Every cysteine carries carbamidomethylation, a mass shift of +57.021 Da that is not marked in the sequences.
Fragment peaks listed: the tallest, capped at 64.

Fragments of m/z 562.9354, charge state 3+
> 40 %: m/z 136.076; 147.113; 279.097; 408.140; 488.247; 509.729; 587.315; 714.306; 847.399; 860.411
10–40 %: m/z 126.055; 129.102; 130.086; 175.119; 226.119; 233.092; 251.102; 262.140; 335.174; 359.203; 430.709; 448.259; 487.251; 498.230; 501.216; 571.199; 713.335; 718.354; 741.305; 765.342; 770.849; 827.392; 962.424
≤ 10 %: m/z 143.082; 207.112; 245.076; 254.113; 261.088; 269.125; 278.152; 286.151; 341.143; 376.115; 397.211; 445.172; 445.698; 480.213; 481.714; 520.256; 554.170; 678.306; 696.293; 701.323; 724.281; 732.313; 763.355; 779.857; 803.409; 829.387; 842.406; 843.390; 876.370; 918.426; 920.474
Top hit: ERPDTDIPDRTEDK 0.99
Mods: none
Elemental formula: C68H111N21O29
Theoretical neutral mass: 1685.7857 Da
Error: -0.8 ppm
Cleavages seen: 7 of 13
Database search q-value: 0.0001
Species: Giardia intestinalis
Residues whose order the peaks leave open: E1-R2, P3-D4, T5-D6, D9-E12
Annotated peaks: 129.102 y1-H2O, 130.086 y1-NH3, 147.113 y1, 262.140 y2, 269.125 b2-NH3, 286.151 b2, 430.709 y7++, 487.251 y8++, 498.230 b4, 696.293 b6-H2O, 701.323 y12++, 713.335 b12++, 714.306 b6, 763.355 y6, 770.849 b13++, 827.392 b7, 842.406 y7-H2O, 843.390 y7-NH3, 860.411 y7

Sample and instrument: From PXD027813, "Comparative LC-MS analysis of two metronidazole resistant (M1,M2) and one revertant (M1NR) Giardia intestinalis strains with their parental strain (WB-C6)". The sample under study is from Giardia lamblia ATCC 50803. Recorded for this sample: material: trophozoite cells; medium: TYI-S-33; strain: WB-C6; genotype: parental, metronidazole sensitive. Proteolysis was carried out with trypsin. Instrument: Q Exactive Plus (fragmentation by HCD).